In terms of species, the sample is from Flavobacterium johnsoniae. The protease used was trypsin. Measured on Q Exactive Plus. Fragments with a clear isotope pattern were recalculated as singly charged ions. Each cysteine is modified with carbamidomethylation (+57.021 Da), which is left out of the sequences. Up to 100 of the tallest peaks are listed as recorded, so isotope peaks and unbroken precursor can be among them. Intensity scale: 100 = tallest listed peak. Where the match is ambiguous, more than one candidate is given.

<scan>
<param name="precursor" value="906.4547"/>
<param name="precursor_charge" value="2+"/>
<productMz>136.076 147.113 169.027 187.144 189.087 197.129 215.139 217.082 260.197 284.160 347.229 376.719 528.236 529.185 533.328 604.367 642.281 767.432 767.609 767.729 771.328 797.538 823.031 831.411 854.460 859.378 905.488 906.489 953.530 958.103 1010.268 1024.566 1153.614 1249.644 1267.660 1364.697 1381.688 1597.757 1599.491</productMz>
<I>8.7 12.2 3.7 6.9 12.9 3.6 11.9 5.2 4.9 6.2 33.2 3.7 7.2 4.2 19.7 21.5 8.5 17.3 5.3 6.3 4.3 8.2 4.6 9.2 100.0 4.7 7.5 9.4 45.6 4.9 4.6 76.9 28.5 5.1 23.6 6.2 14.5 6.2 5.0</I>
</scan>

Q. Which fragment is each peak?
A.
854.460 → y8
1024.566 → y10
953.530 → y9
347.229 → y3
1153.614 → y11
1267.660 → y12
604.367 → y6
533.328 → y5
767.432 → y7
1381.688 → y13
189.087 → internal TS
147.113 → y1
215.139 → b2
136.076 → imm(Y)
642.281 → b6-NH3
528.236 → b5-NH3
187.144 → a2
284.160 → b3-H2O
1597.757 → y15
217.082 → internal SE
1249.644 → y12-H2O
260.197 → y2
859.378 → b8
197.129 → b2-H2O

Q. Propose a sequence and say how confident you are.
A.
1) ITSENNEAVSYASVSIK (prob. 0.99)

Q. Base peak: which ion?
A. What appears at m/z 854.460 is y8, namely the last 8 residues (SYASVSIK), charge 1+.

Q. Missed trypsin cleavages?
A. The peptide contains none.